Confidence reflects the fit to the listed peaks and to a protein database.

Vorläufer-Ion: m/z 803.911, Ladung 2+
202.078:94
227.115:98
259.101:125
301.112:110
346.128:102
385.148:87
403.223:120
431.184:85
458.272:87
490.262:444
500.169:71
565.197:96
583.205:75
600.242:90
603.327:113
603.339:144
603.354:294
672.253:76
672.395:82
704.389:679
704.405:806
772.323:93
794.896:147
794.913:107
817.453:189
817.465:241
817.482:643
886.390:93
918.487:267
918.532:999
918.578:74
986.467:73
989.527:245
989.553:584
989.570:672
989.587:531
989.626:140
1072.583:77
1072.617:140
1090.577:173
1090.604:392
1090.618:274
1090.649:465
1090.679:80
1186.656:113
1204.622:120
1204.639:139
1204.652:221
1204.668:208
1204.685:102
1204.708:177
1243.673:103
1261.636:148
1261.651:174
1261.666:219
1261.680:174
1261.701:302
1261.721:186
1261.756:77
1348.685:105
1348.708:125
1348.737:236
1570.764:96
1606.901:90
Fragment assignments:
m/z 403.223: y3+ +RVE
m/z 490.262: y4+ +S
m/z 603.339: y5+ +I
m/z 704.389: y6+ +T
m/z 817.482: y7+ +L
m/z 918.532: y8+ +T
m/z 989.570: y9+ +A
m/z 1090.604: y10+ +T
m/z 1204.652: y11+ +N
m/z 1261.680: y12+ +G
m/z 1348.708: y13+ +S
m/z 259.101: b3+ +GSN
m/z 346.128: b4+ +S
m/z 1204.622: b13+
m/z 1072.583: y10-H2O+
m/z 1186.656: y11-H2O+
m/z 1243.673: y12-H2O+
m/z 385.148: b5-H2O+
m/z 500.169: b6-NH3+
m/z 600.242: b7-H2O+
m/z 672.253: b8-NH3+
m/z 772.323: b9-H2O+
m/z 886.390: b10-NH3+
m/z 986.467: b11-H2O+
m/z 794.896: precursor-H2O++
m/z 202.078: int(SN)
m/z 458.272: int(TISR)
Best hit: GSNSGNTATLTISRVE (99%)
Source protein: Immunoglobulin lambda variable 3-21 (IGLV3-21, P80748) | Residues: 82-97 | Species: Homo sapiens | Residues whose order the peaks leave open: G1-N3, R14-E16

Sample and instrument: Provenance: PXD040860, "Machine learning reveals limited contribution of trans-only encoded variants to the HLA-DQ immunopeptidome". Sample origin: Homo sapiens. The spectra come from peptides that were not subjected to protease digestion. The measurements were made on TripleTOF 5600.